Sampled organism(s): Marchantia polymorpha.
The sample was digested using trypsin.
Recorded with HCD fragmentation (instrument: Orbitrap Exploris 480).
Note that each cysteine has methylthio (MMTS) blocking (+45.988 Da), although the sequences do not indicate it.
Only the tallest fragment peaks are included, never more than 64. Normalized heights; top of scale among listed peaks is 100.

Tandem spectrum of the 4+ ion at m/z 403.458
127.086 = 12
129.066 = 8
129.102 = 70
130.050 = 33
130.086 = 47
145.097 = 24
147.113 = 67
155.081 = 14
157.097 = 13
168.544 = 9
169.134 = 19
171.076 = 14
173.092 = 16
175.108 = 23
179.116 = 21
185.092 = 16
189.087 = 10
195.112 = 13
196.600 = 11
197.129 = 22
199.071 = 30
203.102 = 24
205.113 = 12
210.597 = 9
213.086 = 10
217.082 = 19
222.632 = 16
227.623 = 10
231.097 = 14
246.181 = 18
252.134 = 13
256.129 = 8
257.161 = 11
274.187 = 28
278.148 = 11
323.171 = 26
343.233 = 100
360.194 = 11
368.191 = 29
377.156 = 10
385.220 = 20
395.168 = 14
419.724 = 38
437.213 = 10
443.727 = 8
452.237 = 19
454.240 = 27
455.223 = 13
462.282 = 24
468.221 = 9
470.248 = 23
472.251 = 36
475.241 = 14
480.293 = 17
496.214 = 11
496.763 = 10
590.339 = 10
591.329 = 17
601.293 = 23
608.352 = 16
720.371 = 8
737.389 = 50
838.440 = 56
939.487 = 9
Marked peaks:
- y1 +K, 147.113
- y2 +V, 246.181
- y3 +P, 343.233
- y4 +H, 480.293
- y5 +Q, 608.352
- y6 +E, 737.389
- y7 +T, 838.440
- y7^2+, 419.724
- y8 +T, 939.487
- y8^2+, 470.248
- b3 +KAG, 257.161
- b4 +Q, 385.220
- b5 +S, 472.251
- b6 +E, 601.293
- y1-H2O, 129.102
- y1-NH3, 130.086
- y4-H2O, 462.282
- y5-NH3, 591.329
- y6-NH3, 720.371
- y6-H2O^2+, 360.194
- y9-H2O^2+, 496.763
- b4-NH3, 368.191
- b5-H2O, 454.240
- b5-NH3, 455.223
- b5-H2O^2+, 227.623
- internal AG, 129.066
- internal AT-CO, 145.097
- internal AT-H2O, 155.081
- internal PV-CO, 169.134
- internal AT, 173.092
- internal TT-CO, 175.108
- internal TT-H2O, 185.092
- internal SE-CO, 189.087
- internal PV, 197.129
- internal SE-H2O, 199.071
- internal TT, 203.102
- internal TE-H2O, 213.086
- internal SE, 217.082
- internal TE, 231.097
- internal EQH-H2O, 377.156
- internal EQH, 395.168
- internal TEQH, 496.214
Potential peptides:
* KAGQSEATTEQHPVK | 0.99
Formula: C67H111N21O25
Theoretical neutral mass: 1609.8060 Da
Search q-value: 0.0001
Observed mass: 1609.803 Da